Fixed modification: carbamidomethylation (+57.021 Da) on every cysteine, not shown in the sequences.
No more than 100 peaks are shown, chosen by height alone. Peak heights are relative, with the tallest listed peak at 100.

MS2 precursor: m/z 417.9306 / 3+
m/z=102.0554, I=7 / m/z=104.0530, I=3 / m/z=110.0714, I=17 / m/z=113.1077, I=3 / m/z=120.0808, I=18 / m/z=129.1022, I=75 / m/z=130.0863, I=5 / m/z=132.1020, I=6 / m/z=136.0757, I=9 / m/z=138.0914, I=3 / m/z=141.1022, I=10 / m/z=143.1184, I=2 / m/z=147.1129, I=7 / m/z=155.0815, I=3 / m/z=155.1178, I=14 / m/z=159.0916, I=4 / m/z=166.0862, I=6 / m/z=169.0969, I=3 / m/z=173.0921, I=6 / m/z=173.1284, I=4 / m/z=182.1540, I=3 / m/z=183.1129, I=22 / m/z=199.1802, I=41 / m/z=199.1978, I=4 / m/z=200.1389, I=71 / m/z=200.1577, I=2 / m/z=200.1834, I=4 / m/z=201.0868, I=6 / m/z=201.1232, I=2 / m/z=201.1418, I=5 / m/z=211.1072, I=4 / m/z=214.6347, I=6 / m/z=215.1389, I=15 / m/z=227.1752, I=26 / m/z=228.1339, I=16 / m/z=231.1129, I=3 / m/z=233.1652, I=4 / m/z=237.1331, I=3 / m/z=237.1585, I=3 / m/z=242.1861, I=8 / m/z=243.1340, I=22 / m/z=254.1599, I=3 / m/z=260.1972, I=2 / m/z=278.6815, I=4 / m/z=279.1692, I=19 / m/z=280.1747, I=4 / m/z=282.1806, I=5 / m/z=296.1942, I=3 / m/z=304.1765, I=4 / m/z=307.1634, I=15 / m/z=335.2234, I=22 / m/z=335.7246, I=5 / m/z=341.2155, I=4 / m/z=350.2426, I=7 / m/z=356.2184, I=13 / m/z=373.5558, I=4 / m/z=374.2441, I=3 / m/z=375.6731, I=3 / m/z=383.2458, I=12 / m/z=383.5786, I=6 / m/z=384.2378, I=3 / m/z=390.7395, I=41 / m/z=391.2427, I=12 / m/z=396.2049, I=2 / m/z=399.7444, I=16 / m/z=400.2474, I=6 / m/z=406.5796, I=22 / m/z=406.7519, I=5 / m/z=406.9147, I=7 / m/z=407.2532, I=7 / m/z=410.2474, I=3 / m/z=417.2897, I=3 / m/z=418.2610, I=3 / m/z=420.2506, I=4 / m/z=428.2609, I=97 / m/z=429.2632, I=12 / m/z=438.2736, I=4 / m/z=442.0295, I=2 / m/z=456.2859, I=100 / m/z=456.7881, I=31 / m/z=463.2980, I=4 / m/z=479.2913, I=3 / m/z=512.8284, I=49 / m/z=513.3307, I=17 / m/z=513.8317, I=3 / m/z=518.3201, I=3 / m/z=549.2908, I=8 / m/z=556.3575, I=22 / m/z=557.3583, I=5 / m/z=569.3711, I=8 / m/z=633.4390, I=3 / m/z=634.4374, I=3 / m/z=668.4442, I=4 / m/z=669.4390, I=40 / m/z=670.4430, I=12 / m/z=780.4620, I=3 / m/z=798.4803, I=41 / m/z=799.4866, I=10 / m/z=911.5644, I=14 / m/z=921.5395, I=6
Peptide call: NLILELKPRGV - 99%
Elemental formula: C57H102N16O15; Mass error: -0.9 ppm; Intensity explained: 64%; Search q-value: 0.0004; Measured neutral mass: 1250.770 Da; Order not shown by the fragments: P8-V11
Identified fragments: 456.2859 y8^2; 428.2609 y4; 200.1389 a2; 512.8284 y9^2; 199.1802 int(LI-28); 798.4803 y7; 390.7395 y7-18^2; 669.4390 y6; 456.7881 y8^2+i; 227.1752 int(LI); 335.2234 y6^2; 243.1340 int(LE); 556.3575 y5; 513.3307 y9^2+i; 399.7444 y7^2; 228.1339 b2; 215.1389 int(LE-28); 911.5644 y8; 356.2184 int(ILE); 429.2632 y4+i; 391.2427 y7-18^2+i; 670.4430 y6+i; 799.4866 y7+i; 242.1861 int(LK); 569.3711 y10^2; 102.0554 imm E; 400.2474 y7^2+i; 214.6347 y4^2; 335.7246 y6^2+i; 557.3583 y5+i; 278.6815 y5^2; 211.1072 b2-17; 341.2155 b3; 254.1599 int(PR); 513.8317 y9^2+2i; 410.2474 y4-18

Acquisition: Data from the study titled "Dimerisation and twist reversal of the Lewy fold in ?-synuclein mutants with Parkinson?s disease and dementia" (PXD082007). Sampled organism(s): Homo sapiens. The sample: material: brain; extract: sarkosyl-insoluble fraction; method: label-free LC-MS/MS, Q Exactive Plus. The protein sample was treated with trypsin for digestion. The peptide ions were fragmented by HCD.